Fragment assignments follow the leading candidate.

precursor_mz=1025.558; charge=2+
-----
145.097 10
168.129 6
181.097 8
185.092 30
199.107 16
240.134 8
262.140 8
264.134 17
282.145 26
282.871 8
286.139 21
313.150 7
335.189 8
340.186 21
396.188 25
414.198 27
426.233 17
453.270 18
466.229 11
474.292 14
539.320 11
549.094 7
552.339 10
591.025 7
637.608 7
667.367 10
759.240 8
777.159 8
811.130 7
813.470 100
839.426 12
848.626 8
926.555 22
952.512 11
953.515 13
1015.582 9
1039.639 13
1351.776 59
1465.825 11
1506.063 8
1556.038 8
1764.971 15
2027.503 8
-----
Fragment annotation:
- y(7), 813.470
- y(12), 1351.776
- b(2), 185.092
- internal PTTN, 414.198
- y(8), 926.555
- b(3), 286.139
- internal PLE, 340.186
- internal LPLE, 453.270
- internal PSQL, 426.233
- internal TP, 199.107
- y(16), 1764.971
- y(4), 474.292
- y(9), 1039.639
- internal PSQLL, 539.320
- b(5)-18, 466.229
- y(13), 1465.825
- internal PLELV, 552.339
- internal PLELVD, 667.367
- internal TP-18, 181.097
- y(2), 262.140
- internal TNP, 313.150
Best candidate: [Acetyl]-AATPTTNPSQLLPLELVDK (99%)
Modifications: acetylation on the N-terminus
Chemical formula: C91H152N22O31
Monoisotopic mass: 2049.0994 Da
Cleavages seen: 9 of 18
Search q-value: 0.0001
Protein match: U6 snRNA-associated Sm-like protein LSm5 (LSM5, A0A671YE74)
Organism: Sparus aurata

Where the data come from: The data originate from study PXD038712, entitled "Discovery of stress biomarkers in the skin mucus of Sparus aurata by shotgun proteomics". This sample is of Sparus aurata origin. Conditions of this sample: material: skin mucus; treatment: hypoxia. Digested with trypsin. MS/MS acquired on Q Exactive.